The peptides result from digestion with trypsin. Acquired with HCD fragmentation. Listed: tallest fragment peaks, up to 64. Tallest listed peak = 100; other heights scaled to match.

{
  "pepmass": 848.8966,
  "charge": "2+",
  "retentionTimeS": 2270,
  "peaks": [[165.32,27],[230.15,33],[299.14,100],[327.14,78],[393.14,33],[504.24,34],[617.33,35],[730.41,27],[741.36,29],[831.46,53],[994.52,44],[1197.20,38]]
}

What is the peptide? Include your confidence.
YYNDFYTLLNNEK (almost certain, 99%)

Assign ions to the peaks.
m/z 299.14: a2
m/z 327.14: b2
m/z 393.14: int. YND
m/z 504.24: y4
m/z 617.33: y5
m/z 730.41: y6
m/z 831.46: y7
m/z 994.52: y8

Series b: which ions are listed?
b2.

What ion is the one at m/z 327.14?
Ion b2 is the peak at m/z 327.14: the first 2 residues (YY), charge 1+.

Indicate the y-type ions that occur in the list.
y4, y5, y6, y7 and y8.

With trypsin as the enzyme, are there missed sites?
No missed sites.